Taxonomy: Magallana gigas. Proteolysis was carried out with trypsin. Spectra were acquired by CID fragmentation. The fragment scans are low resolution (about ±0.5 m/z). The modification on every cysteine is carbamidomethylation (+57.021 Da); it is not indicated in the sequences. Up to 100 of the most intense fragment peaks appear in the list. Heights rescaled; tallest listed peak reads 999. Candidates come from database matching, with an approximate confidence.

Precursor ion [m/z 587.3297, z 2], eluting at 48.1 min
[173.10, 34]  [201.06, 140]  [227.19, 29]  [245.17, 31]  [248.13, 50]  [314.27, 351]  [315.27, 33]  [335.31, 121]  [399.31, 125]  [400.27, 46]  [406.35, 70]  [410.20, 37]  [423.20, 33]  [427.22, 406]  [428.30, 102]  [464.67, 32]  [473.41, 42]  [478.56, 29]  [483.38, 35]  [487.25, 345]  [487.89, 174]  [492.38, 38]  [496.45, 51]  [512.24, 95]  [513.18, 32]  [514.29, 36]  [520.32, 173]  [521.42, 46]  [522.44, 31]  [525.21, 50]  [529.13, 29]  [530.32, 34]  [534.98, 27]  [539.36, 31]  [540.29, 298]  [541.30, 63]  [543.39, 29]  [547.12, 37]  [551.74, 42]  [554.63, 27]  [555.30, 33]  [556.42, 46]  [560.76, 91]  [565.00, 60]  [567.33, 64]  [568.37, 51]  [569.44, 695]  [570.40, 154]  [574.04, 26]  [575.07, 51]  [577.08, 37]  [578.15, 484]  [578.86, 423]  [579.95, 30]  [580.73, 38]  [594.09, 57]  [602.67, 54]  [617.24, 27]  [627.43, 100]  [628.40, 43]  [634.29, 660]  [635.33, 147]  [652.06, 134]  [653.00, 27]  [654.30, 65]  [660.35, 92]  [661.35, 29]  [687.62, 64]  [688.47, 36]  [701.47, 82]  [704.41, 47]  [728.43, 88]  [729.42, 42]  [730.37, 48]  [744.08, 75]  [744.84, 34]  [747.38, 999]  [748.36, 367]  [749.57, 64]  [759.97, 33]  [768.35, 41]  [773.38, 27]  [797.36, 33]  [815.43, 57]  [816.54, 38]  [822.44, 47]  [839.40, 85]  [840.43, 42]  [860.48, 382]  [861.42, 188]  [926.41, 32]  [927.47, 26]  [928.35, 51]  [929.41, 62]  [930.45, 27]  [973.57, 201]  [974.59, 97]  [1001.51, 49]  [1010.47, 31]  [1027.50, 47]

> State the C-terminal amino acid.
Lysine, i.e. K.

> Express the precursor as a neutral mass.
The value is 1172.645 Da, the product of (m/z − 1.00728) and 2.

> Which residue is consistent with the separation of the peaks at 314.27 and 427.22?
Taking the difference yields 112.95, in agreement with leucine or isoleucine (L/I), residue mass 113.08.

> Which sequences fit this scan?
AELILNNASTK
Conf.: 99%

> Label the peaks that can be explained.
173.10 a2, 201.06 b2, 248.13 y2, 314.27 b3, 335.31 y3, 399.31 a4, 406.35 y4, 427.22 b4, 428.30 b4 13C, 487.25 y9^2, 520.32 y5, 521.42 y5 13C, 540.29 b5, 541.30 b5 13C, 578.15 parent-H2O^2, 617.24 y6-NH3, 634.29 y6, 635.33 y6 13C, 654.30 b6, 730.37 y7-NH3, 747.38 y7, 748.36 y7 13C, 768.35 b7, 822.44 b8-NH3, 839.40 b8, 840.43 b8 13C, 860.48 y8, 861.42 y8 13C, 926.41 b9, 973.57 y9, 974.59 y9 13C, 1010.47 b10-NH3, 1027.50 b10

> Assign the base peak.
m/z 747.38 is y7: the last 7 residues (LNNASTK), charge 1+.

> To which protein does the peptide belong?
NAD(P)H oxidase (H2O2-forming) (CGI_10025370, K1REJ8), residues 747 to 757 (not unique: other genes encoding it, 3).

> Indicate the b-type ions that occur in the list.
b2, b3, b4, b5, b6, b7, b8, b9 and b10.

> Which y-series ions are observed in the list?
y2, y3, y4, y5, y6, y7, y8 and y9.